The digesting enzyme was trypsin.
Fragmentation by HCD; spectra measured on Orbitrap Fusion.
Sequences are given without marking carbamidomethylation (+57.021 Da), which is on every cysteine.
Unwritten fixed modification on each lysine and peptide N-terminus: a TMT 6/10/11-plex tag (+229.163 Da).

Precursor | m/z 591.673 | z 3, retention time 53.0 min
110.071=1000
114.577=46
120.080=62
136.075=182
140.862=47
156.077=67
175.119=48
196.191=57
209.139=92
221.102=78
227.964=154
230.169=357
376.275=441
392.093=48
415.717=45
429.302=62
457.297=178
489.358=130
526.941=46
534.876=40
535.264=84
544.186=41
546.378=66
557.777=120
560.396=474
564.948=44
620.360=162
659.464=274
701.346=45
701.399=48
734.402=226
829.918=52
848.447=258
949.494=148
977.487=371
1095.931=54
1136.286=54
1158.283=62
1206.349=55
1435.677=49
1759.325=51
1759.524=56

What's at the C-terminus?
Lysine (K).

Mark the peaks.
110.071 H immonium; 136.075 Y immonium; 230.169 whole tag; 376.275 y1; 429.302 a2; 457.297 b2; 489.358 y2; 557.777 b7²⁺; 560.396 y3; 620.360 b3; 659.464 y4; 734.402 b4; 848.447 b5; 949.494 a6; 977.487 b6

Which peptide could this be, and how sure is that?
  NLYNNEHVAIK: 99%

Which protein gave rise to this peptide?
non-specific serine/threonine protein kinase (gish, A0A0B4KHL4), residues 81 to 91.

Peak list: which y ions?
y1, y2, y3 and y4.